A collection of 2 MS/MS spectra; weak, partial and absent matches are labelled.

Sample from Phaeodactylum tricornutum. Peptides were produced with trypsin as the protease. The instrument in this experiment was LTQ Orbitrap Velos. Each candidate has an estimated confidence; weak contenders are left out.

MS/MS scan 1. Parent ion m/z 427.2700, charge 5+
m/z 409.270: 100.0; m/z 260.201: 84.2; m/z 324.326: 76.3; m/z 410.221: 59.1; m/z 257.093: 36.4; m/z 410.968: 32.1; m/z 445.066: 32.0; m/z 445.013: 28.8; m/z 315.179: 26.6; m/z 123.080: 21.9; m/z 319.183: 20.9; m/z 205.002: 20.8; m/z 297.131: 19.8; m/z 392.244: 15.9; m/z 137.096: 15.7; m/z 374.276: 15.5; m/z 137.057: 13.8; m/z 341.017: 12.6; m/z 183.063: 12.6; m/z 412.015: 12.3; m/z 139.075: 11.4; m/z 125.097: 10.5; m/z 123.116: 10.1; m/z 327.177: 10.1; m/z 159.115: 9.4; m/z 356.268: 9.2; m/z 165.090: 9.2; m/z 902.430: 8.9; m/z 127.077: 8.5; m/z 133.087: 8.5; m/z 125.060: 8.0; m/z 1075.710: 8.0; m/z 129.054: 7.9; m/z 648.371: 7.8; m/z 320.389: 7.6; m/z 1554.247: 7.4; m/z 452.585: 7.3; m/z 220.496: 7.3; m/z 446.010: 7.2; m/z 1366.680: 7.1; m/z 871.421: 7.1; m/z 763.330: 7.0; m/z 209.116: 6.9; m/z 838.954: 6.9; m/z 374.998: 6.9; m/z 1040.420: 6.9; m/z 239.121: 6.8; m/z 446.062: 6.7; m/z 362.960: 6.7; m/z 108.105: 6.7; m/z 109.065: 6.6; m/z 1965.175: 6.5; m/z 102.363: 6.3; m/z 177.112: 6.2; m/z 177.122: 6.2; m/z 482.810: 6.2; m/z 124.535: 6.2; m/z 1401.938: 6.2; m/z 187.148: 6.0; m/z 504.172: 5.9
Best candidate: none found

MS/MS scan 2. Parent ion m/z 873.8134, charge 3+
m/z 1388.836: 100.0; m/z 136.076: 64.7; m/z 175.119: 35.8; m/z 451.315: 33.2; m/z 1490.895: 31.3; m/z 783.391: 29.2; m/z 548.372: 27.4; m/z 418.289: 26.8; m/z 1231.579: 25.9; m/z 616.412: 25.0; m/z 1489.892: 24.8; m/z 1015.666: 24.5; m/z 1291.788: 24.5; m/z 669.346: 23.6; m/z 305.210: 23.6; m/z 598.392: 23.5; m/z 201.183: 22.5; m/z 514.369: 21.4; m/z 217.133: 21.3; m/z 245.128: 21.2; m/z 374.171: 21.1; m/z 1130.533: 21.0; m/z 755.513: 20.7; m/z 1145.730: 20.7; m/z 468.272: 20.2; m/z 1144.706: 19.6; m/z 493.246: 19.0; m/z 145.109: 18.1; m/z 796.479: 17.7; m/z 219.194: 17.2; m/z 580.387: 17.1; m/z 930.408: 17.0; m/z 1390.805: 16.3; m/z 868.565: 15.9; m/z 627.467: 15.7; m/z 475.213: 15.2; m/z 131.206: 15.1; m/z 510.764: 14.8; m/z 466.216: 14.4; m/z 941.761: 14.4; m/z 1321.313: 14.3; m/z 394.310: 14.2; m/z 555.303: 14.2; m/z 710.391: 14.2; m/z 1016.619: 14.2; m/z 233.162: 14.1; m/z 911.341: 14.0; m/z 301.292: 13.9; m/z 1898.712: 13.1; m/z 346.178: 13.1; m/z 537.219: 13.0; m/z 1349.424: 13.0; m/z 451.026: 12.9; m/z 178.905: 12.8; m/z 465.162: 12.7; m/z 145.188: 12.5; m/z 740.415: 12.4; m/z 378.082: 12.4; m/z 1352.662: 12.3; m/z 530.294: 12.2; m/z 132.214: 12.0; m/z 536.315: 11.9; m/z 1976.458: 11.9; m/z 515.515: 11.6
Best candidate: (itraq8)-YSNNM(ox)TVTPFEFLQLLLIR
Match confidence: confident
Annotated peaks: y1 = 175.12; y4 = 514.37; y5 = 627.47; y6 = 755.51; y8 = 1015.67; y9 = 1144.71; y10 = 1291.79; y11 = 1388.84; y12 = 1489.89; b1 = 468.27; b2 = 555.30; b3 = 669.35; b4 = 783.39; b7 = 1130.53; b8 = 1231.58; int. TPF = 346.18; int. PFE = 374.17; immonium Y = 136.08; whole tag = 305.21; y12 iso1 = 1490.90